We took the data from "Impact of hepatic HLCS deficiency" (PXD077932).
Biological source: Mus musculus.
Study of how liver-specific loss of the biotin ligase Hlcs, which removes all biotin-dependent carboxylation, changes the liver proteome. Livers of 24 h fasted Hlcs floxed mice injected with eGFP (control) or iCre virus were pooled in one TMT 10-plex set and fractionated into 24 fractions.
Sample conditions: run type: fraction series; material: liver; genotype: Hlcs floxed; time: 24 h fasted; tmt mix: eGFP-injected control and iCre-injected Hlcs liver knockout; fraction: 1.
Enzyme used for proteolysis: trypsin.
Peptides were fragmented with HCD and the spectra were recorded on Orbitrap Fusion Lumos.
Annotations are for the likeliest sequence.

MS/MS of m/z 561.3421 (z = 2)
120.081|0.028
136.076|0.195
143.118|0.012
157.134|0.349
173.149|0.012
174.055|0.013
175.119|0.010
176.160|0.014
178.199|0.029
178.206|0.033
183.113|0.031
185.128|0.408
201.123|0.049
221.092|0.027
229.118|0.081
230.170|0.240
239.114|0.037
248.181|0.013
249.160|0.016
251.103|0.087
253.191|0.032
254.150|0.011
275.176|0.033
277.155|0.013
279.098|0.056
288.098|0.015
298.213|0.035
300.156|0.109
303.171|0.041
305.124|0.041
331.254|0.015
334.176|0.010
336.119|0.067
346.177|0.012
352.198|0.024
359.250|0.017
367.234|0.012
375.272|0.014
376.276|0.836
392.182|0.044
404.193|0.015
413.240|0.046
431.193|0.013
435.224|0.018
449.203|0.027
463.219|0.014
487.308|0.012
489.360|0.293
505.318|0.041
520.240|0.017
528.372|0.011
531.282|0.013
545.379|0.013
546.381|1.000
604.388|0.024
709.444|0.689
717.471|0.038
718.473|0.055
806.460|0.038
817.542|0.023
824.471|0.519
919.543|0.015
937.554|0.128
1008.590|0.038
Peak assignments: 136.08 -> Imm-Y, 157.13 -> a2, 185.13 -> b2, 201.12 -> int. LD-CO, 221.09 -> int. YG, 229.12 -> int. LD, 230.17 -> intact tag, 251.10 -> int. DY-CO, 279.10 -> int. DY, 298.21 -> b3, 300.16 -> int. ALD, 334.18 -> int. YGI, 336.12 -> int. DYG, 359.25 -> y1-NH3, 376.28 -> y1, 392.18 -> int. LDY, 413.24 -> b4, 449.20 -> int. LDYG, 463.22 -> int. ALDY, 489.36 -> y2, 528.37 -> y3-H2O, 546.38 -> y3, 709.44 -> y4, 806.46 -> y5-H2O, 824.47 -> y5, 919.54 -> y6-H2O, 937.55 -> y6, 1008.59 -> y7
Best candidate: LALDYGIK[TMT6plex] (prob. 0.50) or LAIDYGIK[TMT6plex] (prob. 0.50)